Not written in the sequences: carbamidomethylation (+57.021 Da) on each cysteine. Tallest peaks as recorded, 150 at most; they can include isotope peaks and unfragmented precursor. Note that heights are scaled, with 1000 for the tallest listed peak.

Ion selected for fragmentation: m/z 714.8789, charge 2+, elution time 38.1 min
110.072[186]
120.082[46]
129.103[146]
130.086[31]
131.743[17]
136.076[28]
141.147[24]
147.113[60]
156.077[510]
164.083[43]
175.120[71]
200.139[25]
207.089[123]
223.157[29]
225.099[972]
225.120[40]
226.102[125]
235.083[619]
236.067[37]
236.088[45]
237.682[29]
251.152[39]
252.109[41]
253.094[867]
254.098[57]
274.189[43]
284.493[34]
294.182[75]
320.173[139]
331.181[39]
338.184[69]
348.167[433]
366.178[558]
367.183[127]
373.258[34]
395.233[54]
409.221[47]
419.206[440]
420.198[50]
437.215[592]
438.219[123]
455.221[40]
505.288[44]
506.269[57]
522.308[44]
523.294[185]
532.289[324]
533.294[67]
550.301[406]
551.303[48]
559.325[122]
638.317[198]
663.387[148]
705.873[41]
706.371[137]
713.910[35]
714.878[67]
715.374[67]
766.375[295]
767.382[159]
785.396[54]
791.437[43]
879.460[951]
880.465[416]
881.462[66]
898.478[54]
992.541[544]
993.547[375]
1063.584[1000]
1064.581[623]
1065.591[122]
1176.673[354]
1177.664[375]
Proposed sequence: N[Deamidated]HIAIIQDQTFK [0.99]
PTMs: deamidation on N1; Elemental formula: C64H101N17O20; Calculated monoisotopic mass: 1427.7409 Da; Share of listed intensity explained: 85%; Backbone bonds with an ion: 10 of 11; Protein match: Toll-like receptor 5 (TLR5, O60602)
Annotation:
1063.584 → y9
225.099 → a2
879.460 → y7
253.094 → b2
1064.581 → y9 M+1
235.083 → b2-H2O
437.215 → b4
366.178 → b3
992.541 → y8
419.206 → b4-H2O
348.167 → b3-H2O
880.465 → y7 M+1
550.301 → b5
993.547 → y8 M+1
1176.673 → y10
532.289 → y9++
766.375 → y6
638.317 → y5
110.072 → imm(H)
523.294 → y4
767.382 → y6 M+1
663.387 → b6
129.103 → y1-H2O
706.371 → parent-NH3++
367.183 → b3 M+1
226.102 → a2 M+1
438.219 → b4 M+1
1065.591 → y9 M+2
294.182 → y2
338.184 → a3
715.374 → parent++ M+1
714.878 → parent++
881.462 → y7 M+2
147.113 → y1
254.098 → b2 M+1
395.233 → y3
551.303 → b5 M+1
409.221 → a4
120.082 → imm(F)
236.088 → b2-H2O M+1
522.308 → a5
791.437 → b7
705.873 → parent-H2O++
251.152 → int HI
236.067 → b2-NH3
130.086 → y1-NH3
223.157 → int HI-CO

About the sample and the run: The sample derives from Homo sapiens. The protein sample was treated with trypsin for digestion. Fragmentation was done with HCD.